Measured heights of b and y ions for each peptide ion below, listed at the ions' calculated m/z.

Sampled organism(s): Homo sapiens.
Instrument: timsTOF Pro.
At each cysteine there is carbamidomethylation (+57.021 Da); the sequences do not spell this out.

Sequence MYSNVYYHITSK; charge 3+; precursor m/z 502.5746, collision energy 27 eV
<peaks>
• 234.145(43%) <y(2)>
• 295.111(30%) <b(2)>
• 335.193(92%) <y(3)>
• 448.277(25%) <y(4)>
• 456.235(44%) <y(7) 2+>
• 496.186(47%) <b(4)>
• 505.769(58%) <y(8) 2+>
• 562.790(86%) <y(9) 2+>
• 585.336(48%) <y(5)>
• 595.254(27%) <b(5)>
• 606.306(55%) <y(10) 2+>
• 687.838(27%) <y(11) 2+>
• 748.399(100%) <y(6)>
• 758.318(36%) <b(6)>
• 911.462(91%) <y(7)>
• 1010.531(27%) <y(8)>
• 1124.573(19%) <y(9)>
• 1211.605(18%) <y(10)>
</peaks>

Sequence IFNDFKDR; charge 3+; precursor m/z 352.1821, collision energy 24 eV
<peaks>
• 283.158(93%) <y(4) 2+>
• 340.672(48%) <y(5) 2+>
• 375.203(6%) <b(3)>
• 397.693(99%) <y(6) 2+>
• 565.309(41%) <y(4)>
• 680.336(70%) <y(5)>
• 794.379(100%) <y(6)>
</peaks>

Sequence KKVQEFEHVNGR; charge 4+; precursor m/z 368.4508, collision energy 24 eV
<peaks>
• 232.140(94%) <y(2)>
• 291.659(100%) <y(5) 2+>
• 346.183(74%) <y(3)>
• 356.266(61%) <b(3)>
• 445.243(63%) <b(7) 2+>
• 445.252(35%) <y(4)>
• 582.311(45%) <y(5)>
• 613.367(79%) <b(5)>
• 711.353(39%) <y(6)>
</peaks>

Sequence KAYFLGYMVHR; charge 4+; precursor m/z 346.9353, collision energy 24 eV
<peaks>
• 312.178(49%) <y(2)>
• 312.181(31%) <b(5) 2+>
• 363.203(75%) <b(3)>
• 411.246(71%) <y(3)>
• 422.224(83%) <b(7) 2+>
• 510.271(42%) <b(4)>
• 542.287(77%) <y(4)>
• 705.350(100%) <y(5)>
• 762.372(41%) <y(6)>
• 843.440(25%) <b(7)>
</peaks>

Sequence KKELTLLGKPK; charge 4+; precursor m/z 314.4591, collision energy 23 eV
<peaks>
• 244.166(50%) <y(2)>
• 372.261(77%) <y(3)>
• 429.282(78%) <y(4)>
• 542.366(50%) <y(5)>
• 600.372(100%) <b(5)>
• 655.450(80%) <y(6)>
</peaks>

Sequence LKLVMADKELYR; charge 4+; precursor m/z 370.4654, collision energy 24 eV
<peaks>
• 338.182(57%) <y(2)>
• 355.270(38%) <b(3)>
• 412.219(100%) <y(6) 2+>
• 447.738(74%) <y(7) 2+>
• 451.266(51%) <y(3)>
• 454.339(70%) <b(4)>
• 513.258(72%) <y(8) 2+>
• 580.309(59%) <y(4)>
• 823.431(21%) <y(6)>
• 894.468(76%) <y(7)>
• 1365.756(8%) <y(11)>
</peaks>

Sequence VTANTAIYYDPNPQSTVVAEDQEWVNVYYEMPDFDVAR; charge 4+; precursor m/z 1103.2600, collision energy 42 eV
<peaks>
• 558.288(99%) <b(6)>
• 819.400(100%) <y(7)>
• 950.440(57%) <y(8)>
• 997.499(67%) <b(9)>
• 1112.526(91%) <b(10)>
• 1337.610(62%) <y(22) 2+>
</peaks>

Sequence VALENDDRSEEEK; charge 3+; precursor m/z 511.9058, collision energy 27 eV
<peaks>
• 276.155(41%) <y(2)>
• 561.239(24%) <y(9) 2+>
• 682.302(29%) <y(11) 2+>
• 717.821(100%) <y(12) 2+>
• 1121.471(23%) <y(9)>
• 1250.513(31%) <y(10)>
</peaks>